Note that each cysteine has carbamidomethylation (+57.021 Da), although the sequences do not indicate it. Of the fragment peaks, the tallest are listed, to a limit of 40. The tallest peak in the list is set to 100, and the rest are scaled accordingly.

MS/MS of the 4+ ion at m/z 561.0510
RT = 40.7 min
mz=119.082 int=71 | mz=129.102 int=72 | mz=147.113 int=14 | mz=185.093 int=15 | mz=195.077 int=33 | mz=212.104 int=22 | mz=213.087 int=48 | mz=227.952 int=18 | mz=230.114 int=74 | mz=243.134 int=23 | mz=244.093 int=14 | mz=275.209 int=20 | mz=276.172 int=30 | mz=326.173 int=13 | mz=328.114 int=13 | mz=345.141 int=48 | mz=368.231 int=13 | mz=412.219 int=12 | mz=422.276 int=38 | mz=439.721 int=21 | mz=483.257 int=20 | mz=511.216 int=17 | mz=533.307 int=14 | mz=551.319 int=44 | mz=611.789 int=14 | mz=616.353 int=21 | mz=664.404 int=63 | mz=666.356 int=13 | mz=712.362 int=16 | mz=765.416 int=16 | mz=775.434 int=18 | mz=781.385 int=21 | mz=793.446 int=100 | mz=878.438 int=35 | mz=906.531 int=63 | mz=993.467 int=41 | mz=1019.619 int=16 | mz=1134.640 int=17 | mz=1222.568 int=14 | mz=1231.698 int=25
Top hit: TQDPAKAPNSPDILEIEFKK
Match probability: 99%
Alternative assignments: nothing close
Elemental formula: C100H161N25O33 | Calculated mass: 2240.1689 Da | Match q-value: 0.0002 | Measured neutral mass: 2240.175 Da
Ion assignments: y1-18 = 129.102 | y1 = 147.113 | int SP = 185.093 | b2-18 = 212.104 | b2-17 = 213.087 | b2 = 230.114 | int LE = 243.134 | int QD = 244.093 | y2 = 275.209 | int FK = 276.172 | int PDI = 326.173 | b3-17 = 328.114 | b3 = 345.141 | int PAKA = 368.231 | int DPAK = 412.219 | y3 = 422.276 | int PNSPD = 511.216 | y4-18 = 533.307 | y4 = 551.319 | b12^2 = 611.789 | y10^2 = 616.353 | y5 = 664.404 | b7 = 712.362 | y13^2 = 765.416 | y6-18 = 775.434 | y6 = 793.446 | y7 = 906.531 | b10-17 = 993.467 | y8 = 1019.619 | y9 = 1134.640 | b12 = 1222.568 | y10 = 1231.698

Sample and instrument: Species listed for the study: Mus musculus and Heterocephalus glaber. Experimental condition: extract: in-gel tryptic digest. Protease for the digest: trypsin. Mass spectrometer: Orbitrap Exploris 480. Fragmentation method: HCD.